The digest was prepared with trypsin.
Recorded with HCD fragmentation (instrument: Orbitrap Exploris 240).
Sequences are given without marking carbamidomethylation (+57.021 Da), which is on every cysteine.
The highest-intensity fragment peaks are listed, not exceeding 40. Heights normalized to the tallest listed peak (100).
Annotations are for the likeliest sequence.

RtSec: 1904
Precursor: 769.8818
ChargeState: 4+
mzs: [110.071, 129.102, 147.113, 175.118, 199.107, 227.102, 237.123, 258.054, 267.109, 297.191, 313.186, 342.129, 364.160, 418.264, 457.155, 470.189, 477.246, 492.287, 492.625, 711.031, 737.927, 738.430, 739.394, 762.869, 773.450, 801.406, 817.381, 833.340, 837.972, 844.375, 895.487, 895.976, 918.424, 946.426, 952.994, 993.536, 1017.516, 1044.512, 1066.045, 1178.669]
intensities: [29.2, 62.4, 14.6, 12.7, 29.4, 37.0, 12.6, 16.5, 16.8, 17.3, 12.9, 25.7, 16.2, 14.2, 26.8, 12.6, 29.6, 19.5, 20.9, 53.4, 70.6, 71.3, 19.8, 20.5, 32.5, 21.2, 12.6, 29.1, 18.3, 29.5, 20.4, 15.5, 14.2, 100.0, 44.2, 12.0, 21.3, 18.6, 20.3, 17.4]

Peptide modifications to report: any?
No, there is none to report.

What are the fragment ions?
110.071: H immonium
129.102: y1-H2O
147.113: y1
199.107: internal PE-CO
227.102: internal PE
267.109: internal EH
297.191: internal PAK
342.129: internal PED
364.160: internal PEH
418.264: y4
457.155: internal PEDD
470.189: internal PEGGE
477.246: b4
492.287: y13(3+)
492.625: y13(3+) iso1
711.031: y19(3+)
737.927: y13(2+)
738.430: y13(2+) iso1
773.450: y14(2+)
817.381: b8
837.972: y15(2+)
844.375: b23(3+)
895.487: y16(2+)
946.426: b9
952.994: y17(2+)
993.536: y8
1017.516: y18(2+)
1066.045: y19(2+)
1178.669: y10

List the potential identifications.
LPEHPEGGEPEDDEAPAKGKFNWKGTIK
Probability: 0.99
Alternatives: none close

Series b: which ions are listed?
b4, b8, b9 and b23.

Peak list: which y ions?
y1, y4, y8, y10, y13, y14, y15, y16, y17, y18 and y19.

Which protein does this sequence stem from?
Cell growth-regulating nucleolar protein (LYAR, Q9NX58), residues 289 to 316.

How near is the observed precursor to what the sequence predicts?
The theoretical value, m/z 769.8807, yields a relative error of +1.4 ppm.